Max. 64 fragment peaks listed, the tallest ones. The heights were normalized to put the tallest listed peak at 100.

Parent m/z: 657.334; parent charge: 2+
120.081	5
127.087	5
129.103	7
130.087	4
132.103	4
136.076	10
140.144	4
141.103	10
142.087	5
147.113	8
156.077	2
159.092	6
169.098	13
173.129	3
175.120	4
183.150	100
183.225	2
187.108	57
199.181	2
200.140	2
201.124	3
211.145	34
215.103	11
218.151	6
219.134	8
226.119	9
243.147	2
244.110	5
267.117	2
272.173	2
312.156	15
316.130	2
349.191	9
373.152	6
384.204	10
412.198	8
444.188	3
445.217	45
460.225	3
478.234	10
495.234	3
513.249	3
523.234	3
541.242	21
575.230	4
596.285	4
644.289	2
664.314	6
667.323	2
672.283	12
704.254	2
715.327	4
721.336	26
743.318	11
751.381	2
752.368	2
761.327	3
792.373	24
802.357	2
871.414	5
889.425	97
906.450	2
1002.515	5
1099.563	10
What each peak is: y(1) (147.11), y(2) (218.15), y(3) (349.19), y(4) (478.23), y(5) (664.31), y(6) (721.34), y(7) (792.37), y(8) (889.43), y(8)(2+) (445.22), y(9) (1002.52), y(10) (1099.56), b(2) (215.10), b(3) (312.16), y(1)-H2O (129.10), y(1)-NH3 (130.09), y(2)-H2O (200.14), y(2)-NH3 (201.12), y(4)-H2O (460.23), y(8)-H2O (871.41), a(2) (187.11), internal PA-CO (141.10), internal PA (169.10), internal PL-CO (183.15), internal PL (211.15), internal PAG (226.12), internal GW (244.11), internal WE (316.13), internal GWE (373.15), internal PAGW (412.20), internal AGWE (444.19), internal PAGWE (541.24), internal PAGWEM (672.28), imm. W (159.09)
Leading candidate: DVPLPAGWEMAK
Conf.: high, 99%
Alternatives: none close
Modifications: none; Monoisotopic mass: 1312.6486 Da; Explained intensity: 83%; Bonds covered: 10 of 11; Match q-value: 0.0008; Protein: Transcriptional coactivator YAP1 (YAP1, P46937); Residues: 170-181; Neutral mass: 1312.653 Da; Order not shown by the fragments: D1-V2

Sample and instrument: Sample: Homo sapiens. Sample details: strain: HEK293T; material: cells; genotype: Flag-YAP with HA-TAK1 kinase-dead overexpression; extract: anti-Flag immunoprecipitate (YAP). Protease for the digest: trypsin. Spectra were acquired by HCD fragmentation; the instrument was LTQ Orbitrap Elite.